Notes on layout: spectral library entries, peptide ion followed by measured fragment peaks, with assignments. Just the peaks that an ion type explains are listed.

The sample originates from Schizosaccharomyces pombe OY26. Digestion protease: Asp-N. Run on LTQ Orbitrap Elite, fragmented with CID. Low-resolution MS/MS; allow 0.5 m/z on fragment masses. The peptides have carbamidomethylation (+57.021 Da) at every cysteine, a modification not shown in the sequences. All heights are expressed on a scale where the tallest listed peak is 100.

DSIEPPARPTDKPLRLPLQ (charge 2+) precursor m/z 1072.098
```
608.56 , 4 [y5-H2O]
818.49 , 5 [y7-H2O]
819.61 , 8 [y7-NH3]
820.78 , 4 [y7-NH3 M+1]
836.62 , 11 [y7]
837.57 , 6 [y7 M+1]
841.40 , 12 [y15-H2O++ or y15-NH3++]
850.40 , 100 [y15++]
866.46 , 3 [b8]
947.68 , 14 [y8-NH3]
948.76 , 7 [y8-NH3 M+1]
964.68 , 92 [y8]
965.66 , 53 [y8 M+1]
1015.03 , 85 [y18++]
1161.61 , 3 [b11-H2O]
1162.57 , 5 [b11-NH3]
1163.61 , 3 [b11-NH3 M+1]
1179.59 , 67 [b11]
1277.86 , 6 [y11]
1278.86 , 4 [y11 M+1]
1307.73 , 3 [b12]
1308.63 , 2 [b12 M+1]
```
Confidence: 99%

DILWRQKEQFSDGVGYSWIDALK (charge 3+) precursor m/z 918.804
```
684.39 , 24 [b5]
743.23 , 35 [y19+++]
774.23 , 63 [b12++]
812.52 , 21 [b6]
832.47 , 36 [y7]
852.27 , 25 [b14++]
880.59 , 25 [b15++ or y22+++]
940.52 , 21 [b7]
962.00 , 19 [b16++]
995.57 , 26 [y8]
1052.61 , 100 [y9]
1053.72 , 60 [y9 M+1]
1098.67 , 26 [b18++]
1151.71 , 18 [y10]
1208.63 , 39 [y11]
1209.76 , 23 [y11 M+1]
1248.57 , 23 [b21++]
```
Confidence: 99%